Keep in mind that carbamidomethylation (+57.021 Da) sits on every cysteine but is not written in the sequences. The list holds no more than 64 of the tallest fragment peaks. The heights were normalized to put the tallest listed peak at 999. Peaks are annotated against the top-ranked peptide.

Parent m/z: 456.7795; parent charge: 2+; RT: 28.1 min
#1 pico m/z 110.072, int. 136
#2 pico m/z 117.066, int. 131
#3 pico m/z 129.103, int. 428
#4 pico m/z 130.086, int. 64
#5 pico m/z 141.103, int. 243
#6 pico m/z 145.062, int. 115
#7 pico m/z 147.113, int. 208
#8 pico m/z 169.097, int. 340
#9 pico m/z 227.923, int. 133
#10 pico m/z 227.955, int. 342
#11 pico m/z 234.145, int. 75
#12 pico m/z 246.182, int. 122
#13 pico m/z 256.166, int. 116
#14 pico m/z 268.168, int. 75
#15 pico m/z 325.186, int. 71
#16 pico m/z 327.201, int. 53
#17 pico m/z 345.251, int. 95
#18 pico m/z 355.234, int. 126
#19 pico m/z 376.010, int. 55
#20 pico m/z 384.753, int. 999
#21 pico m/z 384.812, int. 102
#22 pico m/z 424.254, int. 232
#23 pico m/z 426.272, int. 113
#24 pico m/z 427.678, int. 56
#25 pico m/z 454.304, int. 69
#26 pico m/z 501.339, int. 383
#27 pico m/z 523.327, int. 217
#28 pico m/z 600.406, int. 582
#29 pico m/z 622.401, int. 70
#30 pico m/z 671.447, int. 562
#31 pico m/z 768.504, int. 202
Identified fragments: 147.113 [y1], 246.182 [y2], 345.251 [y3], 501.339 [y5], 600.406 [y6], 671.447 [y7], 768.504 [y8], 384.753 [y8++], 145.062 [b2], 129.103 [y1-H2O], 130.086 [y1-NH3], 117.066 [a2], 141.103 [int PA-CO], 169.097 [int PA], 256.166 [int VGV], 268.168 [int PAV], 325.186 [int PAVG], 327.201 [int AVGV], 355.234 [int VGVV], 424.254 [int PAVGV], 523.327 [int PAVGVV]
Putative IDs:
1) GSPAVGVVVK - 99%
Molecular formula: C41H73N11O12
Share of listed intensity explained: 82%
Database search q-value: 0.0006
Source protein: Transthyretin (Ttr, G5C307)
Measured neutral mass: 911.544 Da
Order not fixed by the main ion series: G1-S2, G6-V7

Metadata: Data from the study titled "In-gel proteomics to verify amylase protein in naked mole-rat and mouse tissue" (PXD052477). The study's record names Mus musculus and Heterocephalus glaber. Sample conditions: extract: in-gel tryptic digest. Enzyme: trypsin. Spectra were acquired by HCD fragmentation; the instrument was Orbitrap Exploris 480.